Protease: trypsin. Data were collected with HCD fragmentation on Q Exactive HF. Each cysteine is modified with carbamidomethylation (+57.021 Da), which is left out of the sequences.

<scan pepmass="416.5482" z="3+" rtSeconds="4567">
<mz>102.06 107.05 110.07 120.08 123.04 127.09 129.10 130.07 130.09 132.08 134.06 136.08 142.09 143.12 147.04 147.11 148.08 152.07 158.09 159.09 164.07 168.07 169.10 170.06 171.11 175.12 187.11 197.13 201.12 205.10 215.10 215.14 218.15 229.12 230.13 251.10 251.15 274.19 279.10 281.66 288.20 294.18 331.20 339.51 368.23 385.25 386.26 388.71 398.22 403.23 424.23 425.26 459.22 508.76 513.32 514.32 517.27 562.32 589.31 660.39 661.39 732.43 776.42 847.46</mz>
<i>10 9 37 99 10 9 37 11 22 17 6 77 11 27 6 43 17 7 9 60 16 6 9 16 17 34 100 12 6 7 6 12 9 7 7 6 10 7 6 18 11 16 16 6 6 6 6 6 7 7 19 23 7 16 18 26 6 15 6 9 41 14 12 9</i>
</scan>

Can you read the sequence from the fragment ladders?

In neutral form, the 3+ precursor at m/z 416.5482 has a mass of 1246.623 Da.

y series, read from the C-terminus, beginning at water plus a proton (19.018):
y1 175.12: +156.10 = R
y2 288.20: +113.08 = L/I
y3 425.26: +137.06 = H
y4 562.32: +137.06 = H
y5 661.39: +99.07 = V
y6 776.42: +115.03 = D
y7 847.46: +71.04 = A
MH+ - last y ion: 400.17 = residues not identified by this step

Partial sequence: (400.17 Da)ADVHHLR. Each L may be isoleucine.

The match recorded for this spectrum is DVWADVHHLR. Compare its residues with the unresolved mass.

The gap of 400.17 is DVW, calculated 400.175.
The whole peptide comes to 1246.621 Da, against 1246.623 measured.

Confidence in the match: 0.99
Peak identities: 110.07 = Imm-H, 158.09 = y1-NH3, 159.09 = Imm-W, 175.12 = y1, 187.11 = a2, 215.10 = b2, 281.66 = y4^2, 288.20 = y2, 331.20 = y5^2, 388.71 = y6^2, 424.23 = y7^2, 425.26 = y3, 508.76 = y8-NH3^2, 517.27 = y8^2, 562.32 = y4, 661.39 = y5, 776.42 = y6, 847.46 = y7